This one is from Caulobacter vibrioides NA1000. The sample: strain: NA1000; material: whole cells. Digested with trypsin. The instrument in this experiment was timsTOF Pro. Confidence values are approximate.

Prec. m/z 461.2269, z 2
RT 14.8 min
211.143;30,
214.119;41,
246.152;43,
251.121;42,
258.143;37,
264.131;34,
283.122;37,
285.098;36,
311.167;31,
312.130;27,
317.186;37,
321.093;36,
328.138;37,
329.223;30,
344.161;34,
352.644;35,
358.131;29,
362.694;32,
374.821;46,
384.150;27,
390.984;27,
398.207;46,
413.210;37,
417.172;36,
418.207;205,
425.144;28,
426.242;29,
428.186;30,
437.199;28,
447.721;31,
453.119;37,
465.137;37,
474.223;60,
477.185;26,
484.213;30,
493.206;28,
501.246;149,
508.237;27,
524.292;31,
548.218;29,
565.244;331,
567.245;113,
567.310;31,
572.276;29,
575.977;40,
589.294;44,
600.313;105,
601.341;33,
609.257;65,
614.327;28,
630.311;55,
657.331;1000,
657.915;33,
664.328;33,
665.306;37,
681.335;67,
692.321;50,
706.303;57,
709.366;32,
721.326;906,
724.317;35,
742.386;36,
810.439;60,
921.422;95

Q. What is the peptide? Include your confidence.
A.
  TVGVM[Oxidation]GDAR	very high, 99%

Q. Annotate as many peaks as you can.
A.
y2: 246.152
y4: 418.207
y5: 565.244
y5++: 283.122
y7: 721.326
b3: 258.143
y3-NH3: 344.161
y5-NH3: 548.218
y5-CH4SO++: 251.121
y7-CH4SO: 657.331

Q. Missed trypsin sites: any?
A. The peptide contains none.

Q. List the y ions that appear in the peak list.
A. y2, y4, y5 and y7.